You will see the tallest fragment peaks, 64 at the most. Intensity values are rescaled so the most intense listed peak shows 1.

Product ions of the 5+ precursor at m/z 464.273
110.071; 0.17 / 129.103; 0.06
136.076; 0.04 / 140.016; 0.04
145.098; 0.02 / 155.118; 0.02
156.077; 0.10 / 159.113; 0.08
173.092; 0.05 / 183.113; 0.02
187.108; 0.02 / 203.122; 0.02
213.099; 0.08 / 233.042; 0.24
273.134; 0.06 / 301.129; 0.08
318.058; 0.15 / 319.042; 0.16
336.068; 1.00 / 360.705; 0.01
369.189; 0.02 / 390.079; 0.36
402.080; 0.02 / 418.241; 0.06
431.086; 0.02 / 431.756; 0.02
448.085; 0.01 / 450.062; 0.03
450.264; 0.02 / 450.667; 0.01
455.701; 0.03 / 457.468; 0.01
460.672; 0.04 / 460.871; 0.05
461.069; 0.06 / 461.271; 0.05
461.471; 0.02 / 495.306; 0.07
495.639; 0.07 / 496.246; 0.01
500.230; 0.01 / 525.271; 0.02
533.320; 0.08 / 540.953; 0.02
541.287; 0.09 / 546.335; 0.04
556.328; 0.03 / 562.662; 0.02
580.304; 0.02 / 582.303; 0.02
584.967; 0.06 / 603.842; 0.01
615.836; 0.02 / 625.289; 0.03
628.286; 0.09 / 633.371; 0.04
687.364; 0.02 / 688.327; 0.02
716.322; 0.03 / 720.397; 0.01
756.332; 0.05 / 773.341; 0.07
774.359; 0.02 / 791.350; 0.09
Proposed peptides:
1) LRARGKRLGFITNNSSKTRAA	strong
Modifications: none | Monoisotopic mass: 2316.3251 Da | Matched intensity: 15% | Backbone bonds with an ion: 6 of 20 | From protein: Glycerol-3-phosphate phosphatase (PGP, A6NDG6) | Taxon: Homo sapiens | Measured neutral mass: 2316.329 Da | Stretches of unproven order: L1-I11, T12-N13, T18-A21
Fragment annotation:
ion	m/z
y7²⁺	360.705
y4	418.241
parent-H2O⁵⁺	460.672
parent-NH3⁵⁺	460.871
parent-NH3⁵⁺ 13C	461.069
parent-NH3⁵⁺ 13C2	461.271
parent-NH3⁵⁺ 13C3	461.471
b13³⁺	495.306
b13³⁺ 13C	495.639
y10²⁺	525.271
b14³⁺	533.320
y5	546.335
y6	633.371
y7	720.397
Looks chimeric with: HYGAMGVGH/2 at m/z 464.71, with y1 156.077, y2 213.099, b2 301.129, y4 369.189, y5 500.230, y7 628.286, b7 716.322, b8 773.341, y8 791.350

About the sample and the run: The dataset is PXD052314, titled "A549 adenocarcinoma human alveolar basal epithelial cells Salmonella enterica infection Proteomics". The study covers Escherichia coli and Homo sapiens. Conditions of this sample: strain: A549; material: cells. Which protease was used? None; the peptides were measured undigested. Setup: Orbitrap Exploris 480, HCD.